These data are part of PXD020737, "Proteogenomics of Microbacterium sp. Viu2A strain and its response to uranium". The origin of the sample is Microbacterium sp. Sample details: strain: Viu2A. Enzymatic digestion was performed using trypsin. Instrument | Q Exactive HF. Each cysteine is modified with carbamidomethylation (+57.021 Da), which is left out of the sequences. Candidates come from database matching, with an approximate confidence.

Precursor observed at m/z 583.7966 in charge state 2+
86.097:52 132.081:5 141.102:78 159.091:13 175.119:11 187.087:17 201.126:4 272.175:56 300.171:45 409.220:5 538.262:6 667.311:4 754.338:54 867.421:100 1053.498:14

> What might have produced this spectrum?
IWLSEEYAR
Reliability: 99%

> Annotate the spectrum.
86.10 [imm. L/I] | 159.09 [imm. W] | 175.12 [y1+] | 272.18 [a2+] | 300.17 [b2+] | 409.22 [y3+] | 538.26 [y4+] | 667.31 [y5+] | 754.34 [y6+] | 867.42 [y7+] | 1053.50 [y8+]

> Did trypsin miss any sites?
Missed sites: 0.

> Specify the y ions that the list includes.
y1, y3, y4, y5, y6, y7 and y8.

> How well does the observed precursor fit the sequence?
The m/z should be 583.7957 in theory, so the error is +1.6 ppm.

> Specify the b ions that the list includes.
b2.